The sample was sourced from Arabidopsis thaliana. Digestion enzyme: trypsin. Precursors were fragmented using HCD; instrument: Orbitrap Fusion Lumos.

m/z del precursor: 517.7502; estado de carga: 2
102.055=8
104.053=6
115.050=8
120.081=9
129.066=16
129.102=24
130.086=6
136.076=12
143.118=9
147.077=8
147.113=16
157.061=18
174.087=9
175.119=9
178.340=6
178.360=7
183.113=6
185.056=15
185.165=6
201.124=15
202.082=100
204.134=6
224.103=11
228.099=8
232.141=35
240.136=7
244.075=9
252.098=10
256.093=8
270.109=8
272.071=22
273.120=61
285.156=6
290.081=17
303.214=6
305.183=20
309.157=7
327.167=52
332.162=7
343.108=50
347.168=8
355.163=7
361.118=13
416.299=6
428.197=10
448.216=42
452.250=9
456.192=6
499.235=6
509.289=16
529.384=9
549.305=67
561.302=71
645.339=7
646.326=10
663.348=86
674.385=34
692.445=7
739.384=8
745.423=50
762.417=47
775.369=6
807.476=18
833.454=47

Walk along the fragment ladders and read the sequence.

Precursor: m/z 517.7502; charge: 2+; neutral mass: 1033.486 Da.

From the C-terminus, the y series, with water plus one proton (19.018) as its origin:
y1 175.119: +156.101 = R
y2 232.141: +57.022 = G
y3 347.168: +115.027 = D
y4 448.216: +101.048 = T
y5 561.302: +113.086 = L/I
y6 674.385: +113.083 = L/I
y7 745.423: +71.038 = A
What remains between the final y ion and the whole peptide (MH+)? 289.07 = perhaps C(+57.02) + E (order unknown)

Stepping through the b ions from the N-terminus, beginning from a proton (1.007):
b2 290.081: +289.074 = perhaps C(+57.02) + E (order unknown)
b3 361.118: +71.037 = A

These steps get as far as [289.074]ALLTDGR, leaving the gaps open. L = Leu or Ile.

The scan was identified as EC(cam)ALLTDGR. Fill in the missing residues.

- EC(cam): calculated 289.073, observed 289.074
Total: 1033.486 Da calculated, 1033.486 Da from the precursor.

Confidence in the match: 99%
Fragment annotation:
a1	102.055
y1	175.119
y2	232.141
b2-18	272.071
b2	290.081
b3-18	343.108
y3	347.168
b3	361.118
y4	448.216
b4-18	456.192
y5	561.302
y6	674.385
y7	745.423
Apparently also in the isolation window: SNAVNPFSAK (2+), giving y1 147.113, b2 202.082, b3 273.120, y3 305.183, y4 452.250, y5 549.305, y6 663.348, y7 762.417, y8 833.454